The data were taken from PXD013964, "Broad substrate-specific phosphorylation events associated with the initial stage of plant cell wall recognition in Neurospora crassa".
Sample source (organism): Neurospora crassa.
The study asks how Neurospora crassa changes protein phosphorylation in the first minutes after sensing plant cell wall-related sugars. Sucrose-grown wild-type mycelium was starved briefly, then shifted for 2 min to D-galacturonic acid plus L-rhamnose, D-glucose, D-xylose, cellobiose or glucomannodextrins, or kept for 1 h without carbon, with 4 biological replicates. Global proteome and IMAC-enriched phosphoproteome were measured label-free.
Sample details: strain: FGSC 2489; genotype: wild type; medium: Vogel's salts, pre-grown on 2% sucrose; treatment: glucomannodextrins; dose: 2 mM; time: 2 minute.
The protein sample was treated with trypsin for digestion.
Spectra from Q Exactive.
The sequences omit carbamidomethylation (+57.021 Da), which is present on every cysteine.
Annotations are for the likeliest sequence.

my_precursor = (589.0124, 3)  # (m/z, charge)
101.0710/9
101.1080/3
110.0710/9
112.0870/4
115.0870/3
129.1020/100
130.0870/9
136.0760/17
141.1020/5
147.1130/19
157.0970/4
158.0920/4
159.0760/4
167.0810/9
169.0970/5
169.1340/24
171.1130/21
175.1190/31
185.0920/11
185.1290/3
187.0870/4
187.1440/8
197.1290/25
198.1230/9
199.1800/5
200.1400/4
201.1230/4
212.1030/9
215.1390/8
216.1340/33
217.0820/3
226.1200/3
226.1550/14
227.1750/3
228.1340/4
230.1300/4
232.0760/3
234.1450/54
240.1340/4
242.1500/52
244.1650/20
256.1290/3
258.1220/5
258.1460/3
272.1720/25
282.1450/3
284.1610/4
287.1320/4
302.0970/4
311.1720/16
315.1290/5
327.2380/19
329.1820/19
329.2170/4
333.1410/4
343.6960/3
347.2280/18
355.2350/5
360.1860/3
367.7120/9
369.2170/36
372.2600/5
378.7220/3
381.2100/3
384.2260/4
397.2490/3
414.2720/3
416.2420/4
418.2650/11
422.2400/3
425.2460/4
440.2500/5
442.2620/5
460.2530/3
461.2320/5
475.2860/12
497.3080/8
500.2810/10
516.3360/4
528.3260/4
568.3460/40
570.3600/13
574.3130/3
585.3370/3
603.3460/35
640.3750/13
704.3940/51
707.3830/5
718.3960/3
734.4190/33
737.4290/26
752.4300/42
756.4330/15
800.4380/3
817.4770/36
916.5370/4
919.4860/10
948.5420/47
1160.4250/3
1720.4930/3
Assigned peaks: 147.1130 y1 +K; 244.1650 y2 +P; 372.2600 y3 +K; 603.3460 y6 +GSS; 704.3940 y7 +T; 817.4770 y8 +I; 226.1550 b2 +KP; 384.2260 b4 +AS; 497.3080 b5 +L; 568.3460 b6 +A; 752.4300 b8 +PS; 425.2460 b9++ +P; 129.1020 y1-H2O; 130.0870 y1-NH3; 355.2350 y3-NH3; 442.2620 y4-NH3; 585.3370 y6-H2O; 343.6960 y7-H2O++; 734.4190 b8-H2O; 367.7120 b8-H2O++; 416.2420 b9-H2O++; 101.1080 a1; 256.1290 int(PAS); 282.1450 int(PSP); 284.1610 int(SPV); 333.1410 int(TGSS); 360.1860 int(GSSK); 381.2100 int(PSPV); 440.2500 int(PASLA)
Call: KPASLAPSPVITGSSKPK
Conf.: 99%
Alternatives: none
Elemental formula: C79H137N21O24
Theoretical neutral mass: 1764.0145 Da
Precursor mass error: +0.5 ppm
Cleavages seen: 12 of 17
Taxon: Neurospora crassa
Precursor neutral mass: 1764.015 Da